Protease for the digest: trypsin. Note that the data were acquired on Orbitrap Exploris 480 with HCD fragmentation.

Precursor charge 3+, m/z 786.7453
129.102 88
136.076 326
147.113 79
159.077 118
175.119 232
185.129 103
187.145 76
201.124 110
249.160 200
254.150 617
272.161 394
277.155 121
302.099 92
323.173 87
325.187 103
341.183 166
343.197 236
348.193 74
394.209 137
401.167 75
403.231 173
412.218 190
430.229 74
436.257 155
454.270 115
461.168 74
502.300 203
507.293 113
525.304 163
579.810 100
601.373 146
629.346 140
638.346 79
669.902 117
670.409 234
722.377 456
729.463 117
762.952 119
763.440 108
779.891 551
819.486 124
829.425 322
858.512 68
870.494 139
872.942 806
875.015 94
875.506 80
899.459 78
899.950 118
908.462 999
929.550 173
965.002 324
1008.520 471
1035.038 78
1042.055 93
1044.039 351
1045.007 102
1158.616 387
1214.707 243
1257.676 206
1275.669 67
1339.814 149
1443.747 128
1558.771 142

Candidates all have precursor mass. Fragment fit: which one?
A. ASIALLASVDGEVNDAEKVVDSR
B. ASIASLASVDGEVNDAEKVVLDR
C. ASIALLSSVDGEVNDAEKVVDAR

B.

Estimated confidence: firm
Annotation: 159.077 = b2, 175.119 = y1, 185.129 = internal IA, 201.124 = internal SI, 254.150 = b3-H2O, 272.161 = b3, 302.099 = internal DGE, 325.187 = b4-H2O, 343.197 = b4, 401.167 = internal VDGE, 403.231 = y3, 412.218 = b5-H2O, 430.229 = b5, 502.300 = y4, 525.304 = b6-H2O, 579.810 = y10 2+, 601.373 = y5, 629.346 = y11 2+, 722.377 = y13 2+, 729.463 = y6, 779.891 = y14 2+, 829.425 = y15 2+, 858.512 = y7, 872.942 = y16 2+, 899.459 = y17-H2O 2+, 899.950 = y17-NH3 2+, 908.462 = y17 2+, 929.550 = y8, 965.002 = y18 2+, 1008.520 = y19 2+, 1035.038 = b21 2+, 1044.039 = y20 2+, 1158.616 = y10, 1257.676 = y11, 1443.747 = y13, 1558.771 = y14